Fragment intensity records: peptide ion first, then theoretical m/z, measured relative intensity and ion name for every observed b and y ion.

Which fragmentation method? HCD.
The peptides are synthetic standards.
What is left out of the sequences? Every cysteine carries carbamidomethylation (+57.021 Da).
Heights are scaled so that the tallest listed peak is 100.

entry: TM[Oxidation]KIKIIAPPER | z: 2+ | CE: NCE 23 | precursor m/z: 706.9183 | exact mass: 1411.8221
(175.119, 23) y_1
(249.090, 30) b_2
(377.185, 35) b_3
(401.214, 5) y_3
(462.287, 7) y_8 2+
(490.269, 59) b_4
(498.267, 100) y_4
(569.304, 63) y_5
(582.877, 51) y_10 2+
(618.364, 18) b_5
(656.394, 10) y_11 2+
(682.388, 67) y_6
(731.448, 31) b_6
(795.472, 63) y_7
(844.532, 28) b_7
(915.570, 52) b_8
(923.567, 86) y_8
(1036.651, 42) y_9
(1164.746, 14) y_10
(1238.718, 7) b_11

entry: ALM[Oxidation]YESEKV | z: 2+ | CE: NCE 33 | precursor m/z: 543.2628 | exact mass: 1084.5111
(118.086, 9) y_1
(185.128, 62) b_2
(246.181, 52) y_2
(332.164, 33) b_3
(375.224, 9) y_3
(451.202, 14) y_7 2+
(462.256, 52) y_4
(495.227, 3) b_4
(507.744, 9) y_8 2+
(591.298, 36) y_5
(624.270, 3) b_5
(754.362, 100) y_6
(901.397, 99) y_7
(1014.481, 5) y_8

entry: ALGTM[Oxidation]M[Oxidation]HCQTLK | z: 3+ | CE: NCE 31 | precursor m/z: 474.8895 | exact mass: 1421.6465
(147.113, 22) y_1
(185.128, 22) b_2
(260.197, 8) y_2
(361.245, 3) y_3
(467.218, 3) y_7 2+
(540.735, 13) y_8 2+
(591.259, 8) y_9 2+
(619.770, 100) y_10 2+
(649.334, 12) y_5
(676.312, 12) y_11 2+
(786.393, 5) y_6
(933.428, 4) y_7